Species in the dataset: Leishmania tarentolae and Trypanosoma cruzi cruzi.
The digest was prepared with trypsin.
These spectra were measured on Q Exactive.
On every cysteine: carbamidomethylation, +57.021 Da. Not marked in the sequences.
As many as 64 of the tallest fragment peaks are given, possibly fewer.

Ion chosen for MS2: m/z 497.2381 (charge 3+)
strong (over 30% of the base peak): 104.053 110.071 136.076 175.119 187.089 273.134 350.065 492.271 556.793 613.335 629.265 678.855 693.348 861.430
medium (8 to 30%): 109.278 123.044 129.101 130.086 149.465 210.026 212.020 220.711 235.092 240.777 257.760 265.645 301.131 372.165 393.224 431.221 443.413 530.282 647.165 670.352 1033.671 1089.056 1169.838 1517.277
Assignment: HYAQEPAYHAFR
Assignment confidence: very strong, 99%
Chemical formula: C69H92N20O18; Theoretical neutral mass: 1488.6898 Da; Precursor mass error: +1.8 ppm; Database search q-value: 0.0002; Residues the ladder does not order: H1-Y2, Q4-E5, P6-A7, A10-F11
Annotation: Imm-H 110.071, Imm-Y 136.076, y1 175.119, y4^2+ 265.645, a2 273.134, b2 301.131, b3 372.165, y3 393.224, y7^2+ 431.221, y4 530.282, b5 629.265, y5 693.348, y7 861.430